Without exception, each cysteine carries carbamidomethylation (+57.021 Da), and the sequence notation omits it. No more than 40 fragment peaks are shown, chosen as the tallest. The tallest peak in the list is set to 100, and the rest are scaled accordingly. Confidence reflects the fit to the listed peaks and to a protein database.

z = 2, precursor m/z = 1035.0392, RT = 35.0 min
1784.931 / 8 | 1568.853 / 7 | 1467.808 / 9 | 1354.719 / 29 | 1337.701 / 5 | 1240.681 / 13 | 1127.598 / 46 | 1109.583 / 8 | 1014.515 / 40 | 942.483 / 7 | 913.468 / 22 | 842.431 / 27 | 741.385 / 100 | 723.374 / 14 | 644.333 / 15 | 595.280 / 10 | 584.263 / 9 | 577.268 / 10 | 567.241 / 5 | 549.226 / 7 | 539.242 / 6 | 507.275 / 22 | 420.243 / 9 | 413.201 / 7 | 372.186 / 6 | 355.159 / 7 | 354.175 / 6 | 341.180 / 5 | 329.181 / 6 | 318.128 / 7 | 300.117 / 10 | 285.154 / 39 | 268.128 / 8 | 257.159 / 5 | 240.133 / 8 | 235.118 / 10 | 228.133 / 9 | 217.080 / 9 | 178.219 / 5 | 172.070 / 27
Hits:
1. NGISETINILTATPHSSSVK 0.99
Formula: C88H149N25O32
Calculated mass: 2068.0800 Da
Mass error: -7.8 ppm
Intensity explained: 91%
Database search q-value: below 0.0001
Protein match: Pyridoxal-dependent decarboxylase (Fjoh_1514, A5FJS8)
Position in protein: 168-187
Species: Flavobacterium johnsoniae
Measured neutral mass: 2068.064 Da
Ions assigned: 172.070 b2, 217.080 internal SE, 228.133 internal IN, 235.118 internal PH, 257.159 a3, 268.128 b3-17, 285.154 b3, 300.117 internal SET-18, 318.128 internal SET, 329.181 internal TIN, 354.175 b4-18, 355.159 b4-17, 372.186 b4, 420.243 y4, 507.275 y5, 584.263 b6-18, 595.280 internal PHSSSV, 644.333 y6, 723.374 y7-18, 741.385 y7, 842.431 y8, 913.468 y9, 942.483 b9, 1014.515 y10, 1109.583 y11-18, 1127.598 y11, 1240.681 y12, 1337.701 y13-17, 1354.719 y13, 1467.808 y14, 1568.853 y15, 1784.931 y17

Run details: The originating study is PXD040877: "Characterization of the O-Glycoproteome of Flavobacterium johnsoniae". The sample was taken from Flavobacterium johnsoniae UW101. Sample conditions: strain: UW101; material: soluble fraction; extract: SDS-PAGE gel bands, trypsin digest. The peptides result from digestion with trypsin. The experiment used Orbitrap Fusion Lumos as its mass spectrometer.